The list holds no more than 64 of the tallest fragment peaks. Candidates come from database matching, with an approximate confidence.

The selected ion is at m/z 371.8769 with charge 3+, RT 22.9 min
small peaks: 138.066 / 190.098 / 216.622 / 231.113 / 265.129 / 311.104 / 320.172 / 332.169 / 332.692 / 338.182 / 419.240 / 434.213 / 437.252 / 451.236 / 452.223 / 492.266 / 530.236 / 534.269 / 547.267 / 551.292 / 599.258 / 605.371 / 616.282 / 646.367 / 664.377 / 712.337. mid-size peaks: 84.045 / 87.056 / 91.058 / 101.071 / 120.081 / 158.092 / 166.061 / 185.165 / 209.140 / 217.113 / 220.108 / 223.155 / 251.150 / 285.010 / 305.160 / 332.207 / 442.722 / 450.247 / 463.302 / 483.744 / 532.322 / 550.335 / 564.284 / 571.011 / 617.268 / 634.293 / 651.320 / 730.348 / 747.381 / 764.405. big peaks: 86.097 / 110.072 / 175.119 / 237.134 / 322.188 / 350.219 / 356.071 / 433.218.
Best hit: LVHLSNQFR [secure]
Modified residues: none | Calculated monoisotopic mass: 1112.6091 Da | Protein match: Fatty acid synthase subunit beta (SMACR_00840, A0A8S8ZKQ6) | Protein positions: 1374-1382 | Species: Sordaria macrospora | Stretches of unproven order: L1-V2
Interpreted peaks:
84.045 imm Q-NH3
86.097 imm L/I
87.056 imm N
101.071 imm Q
110.072 imm H
120.081 imm F
158.092 y1-NH3
175.119 y1
185.165 a2
209.140 int VH-CO
217.113 y3-NH3++
223.155 int HL-CO
237.134 int VH
251.150 int HL
305.160 y2-NH3
320.172 int HLS-H2O
322.188 y2
332.207 b3-H2O
332.692 b6++
338.182 int HLS
350.219 b3
433.218 y3-NH3
437.252 int VHLS
442.722 y7-NH3++
450.247 y3
451.236 y7++
452.223 int HLSN
463.302 b4
532.322 b5-H2O
547.267 y4-NH3
550.335 b5
564.284 y4
634.293 y5-NH3
646.367 b6-H2O
651.320 y5
664.377 b6
747.381 y6-NH3
764.405 y6

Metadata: Biological source: Sordaria macrospora. Sample details: strain: R19027 (wild type); genotype: wild type; genome: PRJNA391581; material: mycelium; time: 7 days; medium: BMM liquid medium; method: trypsin digestion, pH 8. Protease: trypsin.